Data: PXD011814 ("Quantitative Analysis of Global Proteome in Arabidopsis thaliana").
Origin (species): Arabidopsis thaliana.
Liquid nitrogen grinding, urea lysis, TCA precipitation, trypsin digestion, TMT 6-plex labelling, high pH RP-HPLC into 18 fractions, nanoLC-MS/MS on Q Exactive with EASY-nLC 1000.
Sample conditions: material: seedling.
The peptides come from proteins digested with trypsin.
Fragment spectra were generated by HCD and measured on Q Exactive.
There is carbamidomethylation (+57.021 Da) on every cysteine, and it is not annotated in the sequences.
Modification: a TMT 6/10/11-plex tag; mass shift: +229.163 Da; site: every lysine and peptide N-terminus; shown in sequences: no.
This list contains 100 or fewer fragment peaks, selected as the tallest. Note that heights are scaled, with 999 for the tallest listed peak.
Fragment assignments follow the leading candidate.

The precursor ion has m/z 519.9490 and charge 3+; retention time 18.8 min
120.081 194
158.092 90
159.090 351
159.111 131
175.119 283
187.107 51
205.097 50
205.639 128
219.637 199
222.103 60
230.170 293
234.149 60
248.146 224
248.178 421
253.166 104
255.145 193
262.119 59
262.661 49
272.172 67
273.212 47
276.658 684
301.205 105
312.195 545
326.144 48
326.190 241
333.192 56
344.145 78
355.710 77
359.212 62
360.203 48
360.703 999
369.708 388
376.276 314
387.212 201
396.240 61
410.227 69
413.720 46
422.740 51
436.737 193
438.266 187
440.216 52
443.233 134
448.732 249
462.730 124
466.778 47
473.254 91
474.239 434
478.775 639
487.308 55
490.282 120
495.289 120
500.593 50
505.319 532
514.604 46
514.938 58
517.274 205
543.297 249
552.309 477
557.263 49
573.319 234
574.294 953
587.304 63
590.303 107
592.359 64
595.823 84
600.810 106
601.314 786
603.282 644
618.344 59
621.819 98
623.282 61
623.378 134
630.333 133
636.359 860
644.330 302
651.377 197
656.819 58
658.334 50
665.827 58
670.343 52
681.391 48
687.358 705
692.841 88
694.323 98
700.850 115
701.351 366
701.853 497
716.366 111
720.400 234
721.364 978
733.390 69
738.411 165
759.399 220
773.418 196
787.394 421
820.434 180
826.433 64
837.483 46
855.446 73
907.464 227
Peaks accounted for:
| m/z | ion |
|---|---|
| 175.119 | y1 |
| 517.274 | y5 |
| 574.294 | y6 |
| 721.364 | y7 |
| 820.434 | y8 |
| 907.464 | y9 |
| 301.205 | b1 |
| 438.266 | b2 |
| 219.637 | b2++ |
| 495.289 | b3 |
| 248.146 | b3++ |
| 552.309 | b4 |
| 276.658 | b4++ |
| 651.377 | b5 |
| 326.190 | b5++ |
| 738.411 | b6 |
| 369.708 | b6++ |
| 837.483 | b7 |
| 158.092 | y1-NH3 |
| 557.263 | y6-NH3 |
| 720.400 | b6-H2O |
| 360.703 | b6-H2O++ |
| 273.212 | a1 |
| 623.378 | a5 |
| 262.119 | int FGG |
| 120.081 | imm F |
| 230.170 | intact tag |
Proposed sequence: AHGGVSVFGGVGER (almost certain, 99%)
Modified residues: only the fixed ones; Molecular formula: C65[13C]4H109N20[15N]O20; Monoisotopic mass: 1556.8262 Da; Precursor error: -0.7 ppm; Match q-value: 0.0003; Source protein: ATP synthase subunit beta, chloroplastic (atpB, P19366); Precursor neutral mass: 1556.825 Da